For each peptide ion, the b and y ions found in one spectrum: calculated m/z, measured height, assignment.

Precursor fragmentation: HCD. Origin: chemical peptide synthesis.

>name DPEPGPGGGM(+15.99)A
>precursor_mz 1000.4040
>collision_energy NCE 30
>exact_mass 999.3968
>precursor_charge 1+
213.087 [20] b2
237.090 [10] y2
342.130 [30] b3
496.204 [20] b5
505.208 [320] y6
562.229 [120] y7
650.278 [30] b7
659.282 [1000] y8
707.299 [20] b8
764.321 [30] b9
788.324 [20] y9
911.356 [30] b10

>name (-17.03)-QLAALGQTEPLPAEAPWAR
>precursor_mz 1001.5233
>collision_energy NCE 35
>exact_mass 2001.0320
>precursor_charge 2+
175.119 [160] y1
225.123 [20] b2
246.156 [30] y2
296.160 [420] b3
367.198 [670] b4
432.235 [20] y3
480.282 [230] b5
529.288 [310] y4
537.303 [120] b6
600.325 [290] y5
665.362 [20] b7
729.368 [70] y6
766.409 [60] b8
800.405 [30] y7
897.458 [600] y8
1010.542 [20] y9
1107.595 [1000] y10
1236.637 [190] y11
1337.685 [290] y12
1465.743 [50] y13
1522.765 [190] y14

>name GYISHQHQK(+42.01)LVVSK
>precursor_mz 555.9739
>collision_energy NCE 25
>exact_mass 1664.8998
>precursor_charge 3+
147.113 [50] y1
221.092 [150] b2
234.145 [100] y2
333.213 [40] y3
334.176 [50] b3
412.196 [60] b7++
421.208 [30] b4
422.269 [80] y7++
432.282 [10] y4
476.225 [70] b8++
490.798 [40] y8++
545.366 [50] y5
554.827 [90] y9++
558.267 [30] b5
561.278 [120] b9++
617.820 [120] b10++
623.357 [210] y10++
666.873 [1000] y11++
667.354 [430] b11++
686.326 [10] b6
715.471 [50] y6
716.888 [90] b12++
723.415 [790] y12++
760.404 [50] b13++
823.385 [60] b7
843.530 [60] y7
980.589 [30] y8
1108.647 [20] y9

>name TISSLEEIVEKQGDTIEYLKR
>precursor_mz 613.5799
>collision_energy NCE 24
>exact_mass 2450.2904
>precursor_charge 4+
215.139 [181] b2
302.171 [12] b3
650.677 [24] y16+++
675.872 [24] y11++
688.372 [48] y17+++
708.404 [24] y5
717.383 [72] y18+++
740.394 [84] y12++
746.393 [1000] y19+++
784.088 [12] y20+++
789.928 [48] y13++
846.470 [36] y14++
910.991 [36] y15++
975.513 [36] y16++

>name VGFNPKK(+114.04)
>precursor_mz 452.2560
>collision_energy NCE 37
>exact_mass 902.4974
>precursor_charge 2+
157.097 [100] b2
261.156 [10] y1
304.166 [30] b3
389.251 [190] y2
418.208 [20] b4
486.303 [1000] y3
600.346 [140] y4
747.415 [90] y5
804.436 [170] y6

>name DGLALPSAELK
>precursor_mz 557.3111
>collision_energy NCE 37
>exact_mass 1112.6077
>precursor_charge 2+
147.113 [80] y1
173.056 [80] b2
260.197 [150] y2
286.140 [390] b3
322.684 [50] y6++
357.177 [370] b4
379.226 [20] y7++
389.239 [70] y3
460.277 [100] y4
470.261 [140] b5
547.309 [100] y5
644.361 [1000] y6
757.445 [240] y7
828.483 [220] y8

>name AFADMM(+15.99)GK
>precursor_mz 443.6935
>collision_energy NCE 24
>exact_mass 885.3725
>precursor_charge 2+
204.134 [20] y2
219.113 [340] b2
290.150 [30] b3
334.641 [20] y6++
351.170 [20] y3
408.175 [150] y7++
482.210 [80] y4
597.237 [210] y5
668.274 [1000] y6
815.343 [50] y7

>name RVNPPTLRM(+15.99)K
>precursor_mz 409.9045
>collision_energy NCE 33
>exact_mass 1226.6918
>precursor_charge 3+
147.113 [50] y1
256.177 [80] b2
370.220 [1000] b3
381.221 [30] y6++
429.747 [30] y7++
450.249 [30] y3
467.272 [30] b4
467.783 [40] b8++
541.300 [30] b9++
563.333 [50] y4
664.381 [90] y5
665.373 [40] b6
761.434 [110] y6

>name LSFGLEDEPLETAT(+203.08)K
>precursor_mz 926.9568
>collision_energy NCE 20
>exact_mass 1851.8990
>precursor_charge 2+
147.113 [190] y1
201.123 [30] b2
348.192 [50] b3
405.213 [330] b4
451.240 [110] y2
518.297 [770] b5
522.277 [170] y3
623.325 [390] y4
647.340 [570] b6
752.367 [150] y5
753.365 [40] y12++
762.367 [530] b7
826.899 [750] y13++
870.415 [50] y14++
891.409 [930] b8
962.504 [1000] y7
1091.547 [320] y8
1101.546 [130] b10
1206.574 [580] y9
1230.589 [440] b11
1331.637 [60] b12
1335.616 [760] y10
1402.674 [50] b13
1448.700 [130] y11
1505.722 [230] y12

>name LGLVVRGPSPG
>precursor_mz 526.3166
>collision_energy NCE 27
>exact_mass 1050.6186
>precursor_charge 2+
171.113 [180] b2
173.092 [1000] y2
260.124 [30] y3
284.197 [500] b3
357.177 [20] y4
383.265 [160] b4
384.722 [60] y8++
414.198 [80] y5
440.274 [30] b9++
441.264 [120] y9++
469.775 [30] y10++
482.334 [20] b5
488.801 [10] b10++
570.299 [200] y6
638.435 [110] b6
669.368 [650] y7
695.456 [30] b7
768.436 [440] y8
879.541 [360] b9
881.520 [80] y9
938.542 [210] y10

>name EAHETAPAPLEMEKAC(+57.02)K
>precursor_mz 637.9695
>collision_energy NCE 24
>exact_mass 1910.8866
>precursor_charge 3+
147.113 [73] y1
201.087 [12] b2
307.143 [61] y2
338.146 [256] b3
368.667 [122] b7++
378.181 [85] y3
383.683 [61] y6++
404.185 [110] b8++
448.204 [85] y7++
452.712 [293] b9++
467.188 [159] b4
506.276 [85] y4
509.254 [73] b10++
553.273 [1000] y9++
568.236 [85] b5
573.775 [122] b11++
635.318 [134] y5
637.318 [403] y11++
639.273 [354] b6
672.836 [159] y12++
703.816 [24] b13++
723.360 [342] y13++
766.359 [207] y6
787.881 [366] y14++
803.383 [24] b15++
807.363 [561] b8
856.411 [37] y15++
883.398 [85] b16++
895.401 [305] y7
1008.485 [134] y8
1017.500 [61] b10
1105.538 [171] y9

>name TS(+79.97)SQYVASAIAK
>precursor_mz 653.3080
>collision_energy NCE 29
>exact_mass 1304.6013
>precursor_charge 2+
147.113 [120] y1
218.150 [190] y2
269.053 [60] b2
331.234 [50] y3
402.271 [80] y4
475.769 [40] y9++
484.144 [20] b4
489.303 [230] y5
560.340 [760] y6
647.207 [10] b5
659.409 [790] y7
822.472 [1000] y8
950.531 [190] y9
1037.563 [70] y10

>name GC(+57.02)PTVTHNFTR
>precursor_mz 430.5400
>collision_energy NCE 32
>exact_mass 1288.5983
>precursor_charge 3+
175.119 [250] y1
218.059 [420] b2
276.167 [80] y2
337.672 [390] y5++
388.196 [410] y6++
423.235 [210] y3
437.730 [150] y7++
488.254 [390] y8++
536.780 [510] y9++
537.278 [840] y4
674.337 [530] y5
775.385 [1000] y6
874.453 [530] y7
975.501 [360] y8